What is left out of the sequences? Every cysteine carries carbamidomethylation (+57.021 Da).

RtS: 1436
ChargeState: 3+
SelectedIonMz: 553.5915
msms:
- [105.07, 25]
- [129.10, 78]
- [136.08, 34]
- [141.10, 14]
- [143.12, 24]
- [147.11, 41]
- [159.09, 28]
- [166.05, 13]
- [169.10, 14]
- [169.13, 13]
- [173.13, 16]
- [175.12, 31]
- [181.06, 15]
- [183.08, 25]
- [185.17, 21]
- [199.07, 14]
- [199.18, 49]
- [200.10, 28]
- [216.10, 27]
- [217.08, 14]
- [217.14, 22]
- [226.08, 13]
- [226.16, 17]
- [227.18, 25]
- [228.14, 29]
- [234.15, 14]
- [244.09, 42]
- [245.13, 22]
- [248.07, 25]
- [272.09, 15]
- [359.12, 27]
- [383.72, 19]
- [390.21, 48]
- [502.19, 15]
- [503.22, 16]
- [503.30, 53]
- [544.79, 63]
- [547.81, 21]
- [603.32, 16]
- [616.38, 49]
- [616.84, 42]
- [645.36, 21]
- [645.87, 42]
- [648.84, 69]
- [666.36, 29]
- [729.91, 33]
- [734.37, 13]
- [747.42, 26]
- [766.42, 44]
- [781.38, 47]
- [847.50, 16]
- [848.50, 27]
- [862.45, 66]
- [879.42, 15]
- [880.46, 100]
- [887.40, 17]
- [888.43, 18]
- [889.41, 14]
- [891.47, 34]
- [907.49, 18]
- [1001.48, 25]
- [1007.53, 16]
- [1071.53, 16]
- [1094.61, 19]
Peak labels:
y1 +K	147.11
y2 +S	234.15
y9	1071.53
y11^2 +PK	648.84
b2 +SC	248.07
y1-H2O	129.10
y9-CH4SO	1007.53
y11-CH4SO^2	616.84
immonium Y	136.08
Peptide call: SCDPKGPLM(+15.99)M(+15.99)YISK
Assignment confidence: 90%
Modifications: oxidation on M9 and oxidation on M10
Formula: C70H115N17O23S3
Error: +0.8 ppm
Share of listed intensity explained: 18%
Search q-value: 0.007
Protein match: Elongation factor 2 (EEF2, P13639)
Precursor neutral mass: 1657.753 Da
Order taken from the database: S1-C2, P4-K5, G6-I12

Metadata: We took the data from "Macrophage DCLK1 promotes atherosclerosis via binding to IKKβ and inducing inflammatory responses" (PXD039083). Source species: Homo sapiens. Sample details: strain: HEK293T; material: cell lysate immunoprecipitate; genotype: Flag-DCLK1 overexpression; extract: co-immunoprecipitation. The proteins had been digested by trypsin. Tandem mass spectra were obtained on Q Exactive Plus by means of HCD fragmentation.